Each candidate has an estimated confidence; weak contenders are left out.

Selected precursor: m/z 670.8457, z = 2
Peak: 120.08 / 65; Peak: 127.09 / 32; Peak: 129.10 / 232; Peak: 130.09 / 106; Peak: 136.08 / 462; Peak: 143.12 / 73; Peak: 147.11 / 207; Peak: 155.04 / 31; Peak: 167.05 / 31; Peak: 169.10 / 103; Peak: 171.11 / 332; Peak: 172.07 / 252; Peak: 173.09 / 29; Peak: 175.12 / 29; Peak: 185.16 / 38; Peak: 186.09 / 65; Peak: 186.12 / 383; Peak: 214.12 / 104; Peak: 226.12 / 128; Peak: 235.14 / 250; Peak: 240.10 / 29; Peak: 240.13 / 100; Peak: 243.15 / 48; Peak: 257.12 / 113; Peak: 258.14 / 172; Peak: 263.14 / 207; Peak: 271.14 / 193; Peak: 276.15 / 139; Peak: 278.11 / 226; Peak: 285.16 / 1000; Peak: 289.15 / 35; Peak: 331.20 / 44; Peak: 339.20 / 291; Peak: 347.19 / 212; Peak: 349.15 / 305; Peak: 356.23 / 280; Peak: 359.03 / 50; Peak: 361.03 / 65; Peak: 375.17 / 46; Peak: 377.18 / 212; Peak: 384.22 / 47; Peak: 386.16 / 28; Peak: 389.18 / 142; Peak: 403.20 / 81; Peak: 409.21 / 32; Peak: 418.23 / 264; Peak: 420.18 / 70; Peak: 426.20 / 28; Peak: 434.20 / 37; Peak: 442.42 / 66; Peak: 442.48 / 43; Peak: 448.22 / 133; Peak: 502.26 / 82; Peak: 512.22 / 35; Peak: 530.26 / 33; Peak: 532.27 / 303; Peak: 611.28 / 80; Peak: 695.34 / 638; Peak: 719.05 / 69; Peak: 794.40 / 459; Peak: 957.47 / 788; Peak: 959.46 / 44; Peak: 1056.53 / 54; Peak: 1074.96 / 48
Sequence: LGNVYVYNAAEK
ID confidence: 99%
Close rivals: none close
Formula: C61H93N15O19
Monoisotopic mass: 1339.6772 Da
Mass error: -0.3 ppm
Explained intensity: 81%
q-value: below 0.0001
Source protein: Uncharacterized protein (HMPREF9195_00522, A0AA87NUL4)
Order not shown by the fragments: L1-G2
Peaks accounted for: 129.10: y1-H2O | 130.09: y1-NH3 | 136.08: imm. Y | 143.12: a2 | 147.11: y1 | 171.11: b2 | 172.07: internal GN | 186.09: internal NA | 186.12: internal NV-CO | 214.12: internal NV | 235.14: internal VY-CO | 257.12: internal NAA | 258.14: y2-H2O | 263.14: internal VY | 271.14: internal GNV | 276.15: y2 | 278.11: internal YN | 285.16: b3 | 347.19: y3 | 349.15: internal YNA | 356.23: a4 | 377.18: internal NVY | 384.22: b4 | 386.16: internal NAAE | 418.23: y4 | 420.18: internal YNAA | 426.20: internal YVY | 434.20: internal GNVY | 448.22: internal VYNA | 530.26: b5-NH3 | 532.27: y5 | 695.34: y6 | 794.40: y7 | 957.47: y8 | 1056.53: y9

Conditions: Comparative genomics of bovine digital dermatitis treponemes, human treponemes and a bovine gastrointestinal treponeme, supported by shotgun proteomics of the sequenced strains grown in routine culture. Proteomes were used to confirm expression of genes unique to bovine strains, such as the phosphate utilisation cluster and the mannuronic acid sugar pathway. Protease used: trypsin. Instrument: Q Exactive.